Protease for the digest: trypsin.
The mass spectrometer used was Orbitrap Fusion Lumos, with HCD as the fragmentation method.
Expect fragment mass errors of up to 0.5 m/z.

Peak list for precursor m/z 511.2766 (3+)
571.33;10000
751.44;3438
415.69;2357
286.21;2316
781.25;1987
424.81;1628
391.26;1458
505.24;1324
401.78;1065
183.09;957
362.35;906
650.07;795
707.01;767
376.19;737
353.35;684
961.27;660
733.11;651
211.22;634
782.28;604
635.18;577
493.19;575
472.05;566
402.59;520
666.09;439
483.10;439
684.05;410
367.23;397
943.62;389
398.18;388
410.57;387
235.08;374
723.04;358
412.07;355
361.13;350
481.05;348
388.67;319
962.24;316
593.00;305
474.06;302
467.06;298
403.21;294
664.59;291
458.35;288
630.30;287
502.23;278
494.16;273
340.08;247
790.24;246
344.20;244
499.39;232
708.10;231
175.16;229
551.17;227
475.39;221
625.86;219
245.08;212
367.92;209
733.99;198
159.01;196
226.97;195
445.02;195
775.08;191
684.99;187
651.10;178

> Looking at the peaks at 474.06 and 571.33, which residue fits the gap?
The gap comes to 97.27. The residue that fits is proline (P), residue mass 97.05.

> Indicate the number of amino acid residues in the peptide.
It contains 12 residues.

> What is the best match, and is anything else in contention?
{"SRYWGTPLPIWR": 0.99}

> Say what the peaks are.
mz,ion
286.21,y4^2+
361.13,y2
376.19,b6^2+
391.26,y6^2+
415.69,b7-18^2+
424.81,b7^2+
474.06,y3
481.05,b8^2+
505.24,parent-18^3+
571.33,y4
593.00,b4
650.07,b5
651.10,b5 isotope
751.44,b6
781.25,y6
782.28,y6 isotope
961.27,b8
962.24,b8 isotope

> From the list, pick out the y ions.
y2, y3, y4 and y6.

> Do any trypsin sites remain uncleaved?
Yes; the enzyme missed 1, after R2.

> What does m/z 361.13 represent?
The peak at m/z 361.13 comes from y2, that is, the last 2 residues (WR), charge 1+.